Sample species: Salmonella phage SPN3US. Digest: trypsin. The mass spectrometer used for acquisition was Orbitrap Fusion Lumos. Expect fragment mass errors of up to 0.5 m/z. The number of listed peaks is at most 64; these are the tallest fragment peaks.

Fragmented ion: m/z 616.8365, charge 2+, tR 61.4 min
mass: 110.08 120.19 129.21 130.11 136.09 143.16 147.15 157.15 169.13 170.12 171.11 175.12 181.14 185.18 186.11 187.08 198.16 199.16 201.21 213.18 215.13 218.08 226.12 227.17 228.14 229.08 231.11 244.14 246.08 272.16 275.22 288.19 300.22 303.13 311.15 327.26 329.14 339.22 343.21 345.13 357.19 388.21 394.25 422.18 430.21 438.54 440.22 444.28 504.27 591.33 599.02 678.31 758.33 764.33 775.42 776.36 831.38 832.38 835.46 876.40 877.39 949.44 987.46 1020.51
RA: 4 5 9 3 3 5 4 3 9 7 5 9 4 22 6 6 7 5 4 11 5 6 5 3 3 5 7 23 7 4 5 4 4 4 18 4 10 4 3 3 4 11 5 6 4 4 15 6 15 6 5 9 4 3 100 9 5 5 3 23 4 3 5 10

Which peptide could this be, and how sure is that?
EGGLTPSFGVLR
Conf.: 99%

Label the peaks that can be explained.
m/z 775.42: y(7)
m/z 876.40: y(8)
m/z 244.14: b(3)
m/z 440.22: b(5)-18
m/z 388.21: y(7)^2+
m/z 329.14: a(4)
m/z 678.31: y(6)
m/z 776.36: y(7) M+1
m/z 175.12: y(1)
m/z 169.13: b(2)-18
m/z 444.28: y(4)
m/z 591.33: y(5)
m/z 187.08: b(2)
m/z 226.12: b(3)-18
m/z 120.19: immonium F
m/z 357.19: b(4)
m/z 288.19: y(2)
m/z 339.22: b(4)-18
m/z 430.21: a(5)
m/z 877.39: y(8) M+1
m/z 157.15: y(1)-18

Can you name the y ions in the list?
y1, y2, y4, y5, y6, y7 and y8.

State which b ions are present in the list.
b2, b3 and b4.

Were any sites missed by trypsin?
No.